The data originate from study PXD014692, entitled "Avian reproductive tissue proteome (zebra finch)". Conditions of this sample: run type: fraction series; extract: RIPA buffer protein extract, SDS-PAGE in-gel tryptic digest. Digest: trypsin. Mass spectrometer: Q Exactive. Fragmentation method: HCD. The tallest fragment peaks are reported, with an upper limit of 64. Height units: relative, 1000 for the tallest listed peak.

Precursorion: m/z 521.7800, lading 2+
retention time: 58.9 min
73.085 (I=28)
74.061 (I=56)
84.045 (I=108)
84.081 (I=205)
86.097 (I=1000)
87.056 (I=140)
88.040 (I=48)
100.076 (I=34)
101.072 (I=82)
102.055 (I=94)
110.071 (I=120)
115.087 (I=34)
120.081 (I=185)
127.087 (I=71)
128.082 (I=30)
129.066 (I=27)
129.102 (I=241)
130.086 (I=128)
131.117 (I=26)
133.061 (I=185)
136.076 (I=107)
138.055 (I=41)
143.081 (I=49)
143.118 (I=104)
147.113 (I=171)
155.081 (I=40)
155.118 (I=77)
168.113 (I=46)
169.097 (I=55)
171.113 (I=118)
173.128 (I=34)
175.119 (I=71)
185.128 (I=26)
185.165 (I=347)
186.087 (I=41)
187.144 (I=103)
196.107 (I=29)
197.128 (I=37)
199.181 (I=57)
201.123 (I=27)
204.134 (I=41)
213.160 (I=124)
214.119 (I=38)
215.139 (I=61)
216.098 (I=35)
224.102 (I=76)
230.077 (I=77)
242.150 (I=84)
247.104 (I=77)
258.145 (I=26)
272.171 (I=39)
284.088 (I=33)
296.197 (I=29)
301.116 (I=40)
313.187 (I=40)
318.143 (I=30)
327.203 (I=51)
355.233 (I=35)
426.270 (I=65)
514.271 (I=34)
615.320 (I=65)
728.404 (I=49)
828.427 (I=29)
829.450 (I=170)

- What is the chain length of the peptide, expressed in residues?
  11 amino acid residues.

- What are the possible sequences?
    VAAALVEAANN (confident)

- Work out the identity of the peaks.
  133.061 → y1
247.104 → y2
318.143 → y3
171.113 → b2
242.150 → b3
313.187 → b4
426.270 → b5
230.077 → y2-NH3
301.116 → y3-NH3
143.118 → a2
214.119 → int(AAA)
327.203 → int(AAAL)
355.233 → int(AALV)
84.045 → imm. E-H2O
86.097 → imm. L/I
87.056 → imm. N
102.055 → imm. E

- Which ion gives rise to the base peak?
  m/z 86.097 is labelled imm. L/I, which refers to the immonium ion of leucine or isoleucine.

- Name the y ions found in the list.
  y1, y2 and y3.

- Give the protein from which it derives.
  Putative hemoglobin alpha (B5G3P8), residues 63 to 73 (other genes whose proteins hold it: 1).